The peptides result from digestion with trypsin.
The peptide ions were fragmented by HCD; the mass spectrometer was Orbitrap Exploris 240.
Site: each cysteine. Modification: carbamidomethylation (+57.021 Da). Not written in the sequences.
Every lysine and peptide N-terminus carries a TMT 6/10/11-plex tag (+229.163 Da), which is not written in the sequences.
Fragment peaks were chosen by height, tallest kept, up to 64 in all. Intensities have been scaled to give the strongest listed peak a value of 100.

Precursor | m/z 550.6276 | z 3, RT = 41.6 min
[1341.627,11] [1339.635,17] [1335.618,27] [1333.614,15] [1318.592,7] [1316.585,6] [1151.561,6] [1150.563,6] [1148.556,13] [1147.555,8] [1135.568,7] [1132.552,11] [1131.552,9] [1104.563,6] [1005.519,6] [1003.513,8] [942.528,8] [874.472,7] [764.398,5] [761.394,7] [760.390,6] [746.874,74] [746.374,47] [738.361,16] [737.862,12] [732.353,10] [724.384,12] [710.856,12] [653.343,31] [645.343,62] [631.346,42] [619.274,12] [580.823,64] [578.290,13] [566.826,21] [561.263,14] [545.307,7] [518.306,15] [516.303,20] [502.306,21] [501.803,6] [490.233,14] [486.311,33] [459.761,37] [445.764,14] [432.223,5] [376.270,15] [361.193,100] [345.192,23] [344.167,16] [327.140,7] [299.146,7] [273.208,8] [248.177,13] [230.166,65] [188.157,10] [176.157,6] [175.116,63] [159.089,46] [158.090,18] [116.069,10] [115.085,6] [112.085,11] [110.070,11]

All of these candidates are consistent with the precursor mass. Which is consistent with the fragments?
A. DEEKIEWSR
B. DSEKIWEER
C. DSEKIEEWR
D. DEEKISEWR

C

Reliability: 0.99
Assignments: immonium R-NH3 112.085 | y1-NH3+ 158.090 | immonium W 159.089 | y1+ 175.116 | cleaved tag 230.166 | y2-NH3+ 344.167 | b1+ 345.192 | y2+ 361.193 | b2+ 432.223 | b4++ 459.761 | y3+ 490.233 | b5++ 516.303 | y6++ 545.307 | b3+ 561.263 | b6++ 580.823 | y4+ 619.274 | b7++ 645.343 | y8++ 653.343 | y5+ 732.353